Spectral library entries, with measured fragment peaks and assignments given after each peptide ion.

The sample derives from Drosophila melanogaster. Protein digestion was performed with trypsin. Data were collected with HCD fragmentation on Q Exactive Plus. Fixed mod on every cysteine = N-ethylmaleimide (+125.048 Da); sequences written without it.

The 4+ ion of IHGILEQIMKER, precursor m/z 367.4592
102.055:13.32 imm E
110.072:20.47 imm H
120.081:11.93
129.066:8.94
129.102:12.92
130.065:11.61
131.070:8.47
175.119:32.52 y1
197.135:32.74
231.166:25.71
240.098:16.75
251.150:28.39 b2
253.676:20.47
280.177:10.68 a3
302.629:17.05
304.162:11.68 y2
308.172:65.19 b3
322.188:100.00
338.695:10.76 y5²⁺
353.182:8.56
356.176:9.44
393.261:21.58 a4
393.718:19.69 y6-H2O²⁺
394.210:27.37 y6-NH3²⁺
400.724:18.85
402.724:10.65 y6²⁺
421.256:42.09 b4
432.257:29.15 y3
435.272:43.68
449.727:15.17
458.240:61.87 y7-H2O²⁺
467.245:32.98 y7²⁺
485.251:14.03
523.787:11.16 y8²⁺
534.340:10.66 b5
536.189:8.22
553.215:9.27
563.297:43.12 y4
663.382:13.06 b6
676.382:23.13 y5
Confidence: secure

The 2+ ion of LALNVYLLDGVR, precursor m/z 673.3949
97.170:23.03
102.055:39.06
110.072:22.73
120.081:78.27
129.102:37.52
133.086:68.26
136.076:33.81 imm Y
147.113:17.91
157.134:29.44 a2
175.119:49.56 y1
177.112:19.91
183.113:20.95
185.129:38.55 b2
199.181:28.81
211.108:24.06
215.139:64.84
227.175:19.81
228.135:26.51
243.134:100.00
275.175:26.46
292.129:16.17
303.170:20.41
331.209:20.51 y3
340.151:32.40
356.218:19.64
469.194:35.42
485.284:73.63
514.299:85.30
598.367:77.78
613.367:30.54
697.436:52.88
728.395:40.11
818.473:18.98
835.469:71.73 y7
875.463:20.08
887.510:46.22
934.534:22.77 y8
988.561:51.90
1048.577:36.57 y9
1101.645:21.70
Confidence: secure